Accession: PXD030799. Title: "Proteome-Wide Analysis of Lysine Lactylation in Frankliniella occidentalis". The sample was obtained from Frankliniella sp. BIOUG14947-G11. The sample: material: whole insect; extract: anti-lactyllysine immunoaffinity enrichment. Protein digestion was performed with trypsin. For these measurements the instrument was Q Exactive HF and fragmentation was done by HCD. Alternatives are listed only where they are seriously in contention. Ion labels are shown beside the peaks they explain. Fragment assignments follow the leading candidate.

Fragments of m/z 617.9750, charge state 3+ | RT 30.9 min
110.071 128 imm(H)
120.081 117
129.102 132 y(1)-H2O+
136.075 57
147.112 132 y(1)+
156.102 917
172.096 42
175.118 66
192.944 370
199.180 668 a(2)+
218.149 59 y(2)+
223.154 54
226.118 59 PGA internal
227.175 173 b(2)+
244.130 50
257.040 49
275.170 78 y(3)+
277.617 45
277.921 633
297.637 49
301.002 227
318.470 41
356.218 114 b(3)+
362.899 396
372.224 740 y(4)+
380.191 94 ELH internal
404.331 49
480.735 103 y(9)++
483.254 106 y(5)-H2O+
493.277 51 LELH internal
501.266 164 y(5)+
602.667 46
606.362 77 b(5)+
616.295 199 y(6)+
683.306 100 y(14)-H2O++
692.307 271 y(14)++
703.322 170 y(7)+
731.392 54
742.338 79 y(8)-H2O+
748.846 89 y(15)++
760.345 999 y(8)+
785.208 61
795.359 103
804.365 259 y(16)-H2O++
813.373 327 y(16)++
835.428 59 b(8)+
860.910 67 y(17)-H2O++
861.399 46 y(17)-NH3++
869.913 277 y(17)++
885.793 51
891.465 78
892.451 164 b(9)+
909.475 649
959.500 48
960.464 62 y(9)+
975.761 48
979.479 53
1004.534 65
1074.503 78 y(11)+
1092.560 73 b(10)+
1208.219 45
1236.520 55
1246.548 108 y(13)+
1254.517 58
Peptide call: LLELHGDGGK(lac)GSDEPGAK, probability 90%
Mods: lactylation on K10
Calculated monoisotopic mass: 1850.9010 Da
Explained intensity: 58%
Bonds covered: 16 of 17